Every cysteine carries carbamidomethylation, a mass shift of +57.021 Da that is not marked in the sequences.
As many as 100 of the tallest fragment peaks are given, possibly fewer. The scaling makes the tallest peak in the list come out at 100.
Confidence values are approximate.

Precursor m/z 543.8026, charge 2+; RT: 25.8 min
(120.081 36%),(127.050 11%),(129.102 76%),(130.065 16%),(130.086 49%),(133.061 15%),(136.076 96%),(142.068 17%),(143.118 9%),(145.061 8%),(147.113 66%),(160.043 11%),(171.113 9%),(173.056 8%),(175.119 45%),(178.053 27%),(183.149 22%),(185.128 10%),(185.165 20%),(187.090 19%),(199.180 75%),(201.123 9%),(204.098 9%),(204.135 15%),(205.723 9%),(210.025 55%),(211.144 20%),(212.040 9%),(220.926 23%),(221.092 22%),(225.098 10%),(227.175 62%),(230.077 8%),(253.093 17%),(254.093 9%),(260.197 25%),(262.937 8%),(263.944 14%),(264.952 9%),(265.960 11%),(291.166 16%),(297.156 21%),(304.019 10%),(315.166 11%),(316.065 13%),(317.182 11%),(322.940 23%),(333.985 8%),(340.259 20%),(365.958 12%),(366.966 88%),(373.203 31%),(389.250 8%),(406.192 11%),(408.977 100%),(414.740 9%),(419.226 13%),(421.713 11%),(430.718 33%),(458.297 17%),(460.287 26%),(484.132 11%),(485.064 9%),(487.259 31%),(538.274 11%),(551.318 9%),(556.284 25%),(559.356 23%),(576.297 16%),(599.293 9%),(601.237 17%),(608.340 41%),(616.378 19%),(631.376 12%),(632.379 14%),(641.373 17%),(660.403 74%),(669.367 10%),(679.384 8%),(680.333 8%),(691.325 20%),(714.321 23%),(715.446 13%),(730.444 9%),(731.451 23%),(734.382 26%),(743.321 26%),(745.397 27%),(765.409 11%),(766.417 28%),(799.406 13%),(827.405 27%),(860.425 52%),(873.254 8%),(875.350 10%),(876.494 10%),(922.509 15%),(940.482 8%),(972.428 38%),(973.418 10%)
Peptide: IIDHGSGFLK (0.99)
Formula: C50H79N13O14
Calculated monoisotopic mass: 1085.5869 Da
Precursor mass error: +3.4 ppm
Intensity explained: 30%
Bonds covered: 8 of 9
Protein match: Actin-like protein 8 (ACTL8, Q9H568)
Protein positions: 7-16
Protein's organism: Homo sapiens
Stretches of unproven order: S6-G7
Peak labels: 147.113 (y1), 260.197 (y2), 551.318 (y5), 608.340 (y6), 745.397 (y7), 373.203 (y7++), 860.425 (y8), 430.718 (y8++), 487.259 (y9++), 227.175 (b2), 680.333 (b7), 827.405 (b8), 940.482 (b9), 129.102 (y1-H2O), 130.086 (y1-NH3), 421.713 (y8-H2O++), 199.180 (a2), 799.406 (a8), 120.081 (imm(F))

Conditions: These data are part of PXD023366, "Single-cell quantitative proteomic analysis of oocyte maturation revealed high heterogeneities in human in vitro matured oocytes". The sample derives from Homo sapiens. Recorded for this sample: material: oocyte (single cell); time: metaphase II; treatment: in vitro maturation. Proteolytic enzyme: trypsin. How were the spectra acquired? On Q Exactive HF, using HCD.